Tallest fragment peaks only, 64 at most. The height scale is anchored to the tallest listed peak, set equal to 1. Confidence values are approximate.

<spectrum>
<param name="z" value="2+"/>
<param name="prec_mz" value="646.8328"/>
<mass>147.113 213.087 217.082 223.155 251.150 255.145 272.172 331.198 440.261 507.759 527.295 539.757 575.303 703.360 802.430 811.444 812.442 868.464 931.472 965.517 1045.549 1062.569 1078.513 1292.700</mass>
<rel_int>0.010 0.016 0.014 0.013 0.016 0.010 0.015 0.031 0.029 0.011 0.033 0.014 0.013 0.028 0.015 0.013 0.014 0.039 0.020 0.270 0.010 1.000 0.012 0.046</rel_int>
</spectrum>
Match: ETPPGGNLSPAPR
Probability correct: 99%
PTMs: none
Formula: C55H89N17O19
Monoisotopic mass: 1291.6521 Da
Mass error: -0.8 ppm
Explained intensity: 85%
Protein's organism: Mus musculus
Measured neutral mass: 1291.651 Da
Annotated peaks: 213.087 -> b2-H2O; 255.145 -> y2-NH3; 272.172 -> y2; 440.261 -> y4; 527.295 -> y5; 811.444 -> y8; 868.464 -> y9; 965.517 -> y10; 1045.549 -> y11-NH3; 1062.569 -> y11

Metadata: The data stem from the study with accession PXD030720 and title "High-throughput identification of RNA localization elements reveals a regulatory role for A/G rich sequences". Sample origin: Mus musculus. Sample details: material: RNA pull-down eluate from differentiated neuronal cell lysate; extract: desthiobiotinylated RNA affinity purification. Cleaved with trypsin. These spectra were measured on Q Exactive HF. Fragment peaks have been charge-reduced to 1+ wherever their charge could be determined.